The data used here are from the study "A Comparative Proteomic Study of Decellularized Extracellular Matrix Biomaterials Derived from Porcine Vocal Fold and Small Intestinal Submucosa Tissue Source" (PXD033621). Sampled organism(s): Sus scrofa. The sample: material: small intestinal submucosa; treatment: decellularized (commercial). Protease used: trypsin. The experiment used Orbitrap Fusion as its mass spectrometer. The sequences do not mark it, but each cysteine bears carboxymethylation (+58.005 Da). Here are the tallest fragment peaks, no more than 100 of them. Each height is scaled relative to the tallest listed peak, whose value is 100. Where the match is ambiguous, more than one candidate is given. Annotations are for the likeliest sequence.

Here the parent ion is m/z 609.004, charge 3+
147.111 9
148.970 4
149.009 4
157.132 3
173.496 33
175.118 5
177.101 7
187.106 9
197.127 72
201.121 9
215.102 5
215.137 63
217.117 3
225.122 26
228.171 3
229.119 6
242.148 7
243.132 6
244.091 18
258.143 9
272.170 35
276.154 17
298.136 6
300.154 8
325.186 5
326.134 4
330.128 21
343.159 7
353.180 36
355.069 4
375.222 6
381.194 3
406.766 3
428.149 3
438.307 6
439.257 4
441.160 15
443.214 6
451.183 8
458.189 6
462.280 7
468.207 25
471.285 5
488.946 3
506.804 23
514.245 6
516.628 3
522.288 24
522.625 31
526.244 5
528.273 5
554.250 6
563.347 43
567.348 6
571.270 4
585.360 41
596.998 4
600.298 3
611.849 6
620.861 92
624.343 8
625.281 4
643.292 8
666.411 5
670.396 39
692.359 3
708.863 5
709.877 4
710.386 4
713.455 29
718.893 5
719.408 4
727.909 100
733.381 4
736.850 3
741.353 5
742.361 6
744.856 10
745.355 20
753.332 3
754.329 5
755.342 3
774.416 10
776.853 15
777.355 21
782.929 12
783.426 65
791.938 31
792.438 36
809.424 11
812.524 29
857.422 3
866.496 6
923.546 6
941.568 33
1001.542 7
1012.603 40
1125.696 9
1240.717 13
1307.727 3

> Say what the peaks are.
147.111 [y1+], 187.106 [DV-CO internal], 201.121 [DL-CO internal], 215.102 [DV internal], 215.137 [a2+], 225.122 [b2-H2O+], 228.171 [VK internal], 229.119 [DL internal], 242.148 [LQ internal], 243.132 [b2+], 244.091 [QD internal], 258.143 [y2-H2O+], 276.154 [y2+], 300.154 [DLA internal], 330.128 [DVD internal], 343.159 [QDV internal], 353.180 [b3-H2O+], 375.222 [y3+], 406.766 [y7++], 438.307 [VKPL internal], 439.257 [PLVE internal], 443.214 [DVDL internal], 458.189 [QDVD internal], 462.280 [y8-H2O++], 468.207 [b4-H2O+], 471.285 [y8++], 506.804 [y9++], 563.347 [y10++], 567.348 [y5-H2O+], 585.360 [y5+], 611.849 [y11-H2O++], 620.861 [y11++], 670.396 [y12++], 713.455 [y6+], 727.909 [y13++], 782.929 [y14-H2O++], 783.426 [y14-NH3++], 791.938 [y14++], 792.438 [y14++ isotope], 812.524 [y7+], 923.546 [y8-H2O+], 941.568 [y8+], 1012.603 [y9+], 1125.696 [y10+], 1240.717 [y11+]

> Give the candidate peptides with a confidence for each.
{"ELQDVDLAEVKPLVEK": 0.99}

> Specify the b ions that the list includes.
b2.